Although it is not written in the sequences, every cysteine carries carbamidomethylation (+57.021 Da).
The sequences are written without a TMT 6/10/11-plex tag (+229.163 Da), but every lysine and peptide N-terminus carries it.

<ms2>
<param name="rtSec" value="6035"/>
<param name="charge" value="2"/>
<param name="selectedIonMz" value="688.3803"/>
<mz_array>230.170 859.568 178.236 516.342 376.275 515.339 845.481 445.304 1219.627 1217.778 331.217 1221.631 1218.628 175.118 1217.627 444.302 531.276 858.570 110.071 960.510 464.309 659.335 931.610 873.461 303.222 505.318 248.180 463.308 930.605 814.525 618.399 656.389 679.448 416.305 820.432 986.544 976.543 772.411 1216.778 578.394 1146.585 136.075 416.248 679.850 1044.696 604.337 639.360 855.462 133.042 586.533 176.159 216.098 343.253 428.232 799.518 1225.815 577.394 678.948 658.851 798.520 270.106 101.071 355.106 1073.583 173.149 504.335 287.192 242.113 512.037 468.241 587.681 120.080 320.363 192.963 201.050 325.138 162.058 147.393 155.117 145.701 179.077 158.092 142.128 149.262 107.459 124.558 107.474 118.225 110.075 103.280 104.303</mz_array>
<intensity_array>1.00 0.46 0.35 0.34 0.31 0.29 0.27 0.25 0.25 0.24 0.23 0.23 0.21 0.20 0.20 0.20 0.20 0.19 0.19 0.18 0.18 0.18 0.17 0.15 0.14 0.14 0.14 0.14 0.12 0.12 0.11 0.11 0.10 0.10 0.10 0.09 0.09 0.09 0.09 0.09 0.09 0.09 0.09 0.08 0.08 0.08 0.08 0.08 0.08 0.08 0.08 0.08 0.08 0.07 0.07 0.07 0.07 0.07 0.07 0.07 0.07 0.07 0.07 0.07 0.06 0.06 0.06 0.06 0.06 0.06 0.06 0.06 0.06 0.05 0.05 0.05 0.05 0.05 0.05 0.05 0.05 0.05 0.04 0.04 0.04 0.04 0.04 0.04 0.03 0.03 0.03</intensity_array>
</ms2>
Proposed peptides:
  WDQLTLSQR - near certain, 99%
Mods: only the fixed ones | Error: +0.1 ppm | Explained intensity: 24% | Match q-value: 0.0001
Matched peaks: 101.07 is immonium Q, 158.09 is y1-17, 175.12 is y1, 230.17 is intact tag, 416.25 is b1, 531.28 is b2, 604.34 is y5, 659.34 is b3, 772.41 is b4, 845.48 is y7, 855.46 is b5-18, 873.46 is b5, 960.51 is y8, 986.54 is b6, 1073.58 is b7

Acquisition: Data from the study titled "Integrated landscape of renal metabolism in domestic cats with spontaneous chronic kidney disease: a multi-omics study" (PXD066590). Sample species: Felis catus. Recorded for this sample: material: kidney cortex. enzyme=trypsin. The peptides were measured on Orbitrap Fusion Lumos.